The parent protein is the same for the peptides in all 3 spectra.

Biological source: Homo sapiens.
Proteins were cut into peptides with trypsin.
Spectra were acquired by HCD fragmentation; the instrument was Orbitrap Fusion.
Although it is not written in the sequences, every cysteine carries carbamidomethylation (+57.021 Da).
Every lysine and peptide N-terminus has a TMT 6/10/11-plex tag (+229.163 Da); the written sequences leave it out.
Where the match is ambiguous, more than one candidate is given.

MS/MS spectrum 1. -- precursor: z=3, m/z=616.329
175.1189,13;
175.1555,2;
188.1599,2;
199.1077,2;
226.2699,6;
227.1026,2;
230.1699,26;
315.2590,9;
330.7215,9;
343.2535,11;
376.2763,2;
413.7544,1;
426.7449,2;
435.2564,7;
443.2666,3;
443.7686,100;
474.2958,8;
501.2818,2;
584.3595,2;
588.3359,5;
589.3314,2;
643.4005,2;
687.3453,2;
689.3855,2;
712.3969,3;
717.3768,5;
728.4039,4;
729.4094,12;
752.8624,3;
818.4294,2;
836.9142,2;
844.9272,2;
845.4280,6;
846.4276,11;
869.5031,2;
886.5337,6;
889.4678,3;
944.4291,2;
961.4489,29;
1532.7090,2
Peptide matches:
* IMNEEDPEKQR - high, 99%
Fragment matches:
175.1189	y(1)
199.1077	internal-PE-CO
227.1026	internal-PE
230.1699	intact tag
315.2590	a(1)
330.7215	y(3)^2
343.2535	b(1)
435.2564	y(5)-NH3^2
443.7686	y(5)^2
474.2958	b(2)
501.2818	y(6)^2
584.3595	internal-PEK
588.3359	b(3)
687.3453	y(9)^2
689.3855	a(4)
717.3768	b(4)
752.8624	y(10)^2
818.4294	a(5)
846.4276	b(5)
869.5031	y(5)-NH3
886.5337	y(5)
944.4291	b(6)-NH3
961.4489	b(6)

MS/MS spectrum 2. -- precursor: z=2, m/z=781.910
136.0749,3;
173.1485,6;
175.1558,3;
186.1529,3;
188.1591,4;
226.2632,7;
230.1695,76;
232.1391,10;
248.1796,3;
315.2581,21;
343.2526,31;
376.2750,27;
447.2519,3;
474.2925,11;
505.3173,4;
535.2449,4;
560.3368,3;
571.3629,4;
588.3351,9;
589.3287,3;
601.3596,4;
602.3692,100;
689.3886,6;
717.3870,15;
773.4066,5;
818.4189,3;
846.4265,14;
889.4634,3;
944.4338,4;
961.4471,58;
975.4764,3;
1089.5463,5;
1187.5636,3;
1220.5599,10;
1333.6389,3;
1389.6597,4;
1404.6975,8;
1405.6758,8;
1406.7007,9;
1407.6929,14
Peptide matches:
* IMNEEDPEK - high, 99%
Fragment matches:
230.1695	intact tag
315.2581	a(1)
343.2526	b(1)
376.2750	y(1)
474.2925	b(2)
505.3173	y(2)
560.3368	a(3)
588.3351	b(3)
602.3692	y(3)
717.3870	b(4)
846.4265	b(5)
944.4338	b(6)-NH3
961.4471	b(6)
975.4764	y(6)
1220.5599	y(8)

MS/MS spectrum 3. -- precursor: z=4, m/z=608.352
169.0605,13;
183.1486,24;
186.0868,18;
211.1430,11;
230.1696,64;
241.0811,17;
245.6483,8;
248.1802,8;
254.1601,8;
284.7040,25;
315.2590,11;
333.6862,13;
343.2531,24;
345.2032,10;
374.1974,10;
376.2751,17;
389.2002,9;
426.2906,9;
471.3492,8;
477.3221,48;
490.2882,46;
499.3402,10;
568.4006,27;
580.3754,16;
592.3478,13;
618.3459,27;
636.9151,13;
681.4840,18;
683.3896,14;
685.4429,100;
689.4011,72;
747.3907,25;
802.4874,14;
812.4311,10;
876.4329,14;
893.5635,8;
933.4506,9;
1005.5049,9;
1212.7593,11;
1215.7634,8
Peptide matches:
* IM[Oxidation]QEEGQPLKLPDTK - high, 99%
Fragment matches:
183.1486	internal-PL-CO
186.0868	internal-GQ
211.1430	internal-PL
230.1696	intact tag
315.2590	a(1)
343.2531	b(1)
345.2032	y(4)^2
376.2751	y(1)
426.2906	b(2)-CH4SO
471.3492	internal-LK
477.3221	y(2)
490.2882	b(2)
568.4006	internal-PLK
580.3754	y(6)^2
592.3478	y(3)
618.3459	b(3)
636.9151	y(7)^2
681.4840	internal-PLKL
683.3896	b(4)-CH4SO
685.4429	y(8)^2
689.4011	y(4)
747.3907	b(4)
802.4874	y(5)
812.4311	b(5)-CH4SO
876.4329	b(5)
893.5635	internal-PLKLPD
933.4506	b(6)

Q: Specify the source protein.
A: PAT complex subunit CCDC47 (CCDC47, Q96A33).

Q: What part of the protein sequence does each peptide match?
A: IMQEEGQPLKLPDTK (342-356), IMNEEDPEK (444-452), IMNEEDPEKQR (444-454).

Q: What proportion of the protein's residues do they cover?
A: 26 out of 483 residues (5%).